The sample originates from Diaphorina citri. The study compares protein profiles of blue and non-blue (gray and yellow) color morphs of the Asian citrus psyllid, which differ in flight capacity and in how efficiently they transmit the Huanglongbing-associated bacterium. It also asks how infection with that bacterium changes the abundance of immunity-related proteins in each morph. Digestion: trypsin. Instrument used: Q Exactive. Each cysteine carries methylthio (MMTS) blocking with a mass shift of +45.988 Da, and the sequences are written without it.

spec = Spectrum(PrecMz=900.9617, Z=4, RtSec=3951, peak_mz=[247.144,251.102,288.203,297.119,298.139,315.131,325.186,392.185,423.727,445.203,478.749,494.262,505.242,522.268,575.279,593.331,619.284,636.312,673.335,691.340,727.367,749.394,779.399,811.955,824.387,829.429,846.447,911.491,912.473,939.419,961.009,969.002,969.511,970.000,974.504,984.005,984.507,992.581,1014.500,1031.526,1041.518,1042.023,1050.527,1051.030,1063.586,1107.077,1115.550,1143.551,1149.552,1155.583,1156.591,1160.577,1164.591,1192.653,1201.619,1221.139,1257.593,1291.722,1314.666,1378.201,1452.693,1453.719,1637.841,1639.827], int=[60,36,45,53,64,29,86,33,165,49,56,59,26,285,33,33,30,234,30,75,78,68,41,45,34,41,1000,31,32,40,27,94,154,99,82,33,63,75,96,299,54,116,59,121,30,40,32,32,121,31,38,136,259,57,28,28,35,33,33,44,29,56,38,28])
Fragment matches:
y4+: 522.268
y5+: 636.312
y6+: 749.394
y7+: 846.447
y7++: 423.727
y8+: 974.504
y9+: 1031.526
y10+: 1160.577
b2+: 247.144
b7+: 691.340
b12+: 1201.619
b18++: 911.491
b19++: 969.002
b20++: 1050.527
b21++: 1107.077
b22++: 1164.591
b23++: 1221.139
b26++: 1378.201
y4-NH3+: 505.242
y5-NH3+: 619.284
y8-H2O++: 478.749
y9-NH3+: 1014.500
y10-NH3+: 1143.551
b7-H2O+: 673.335
b20-NH3++: 1042.023
b22-H2O++: 1155.583
internal YS: 251.102
internal EGQ-H2O: 297.119
internal EGQ: 315.131
internal PIN: 325.186
internal DYL: 392.185
b19++ iso1: 969.511
b20++ iso1: 1051.030
First choice: VFN(deam)GSGKPIDKGPPILAEDYLDIEGQPINPYSR
Chance of being right: 80%
Precursor neutral mass: 3599.818 Da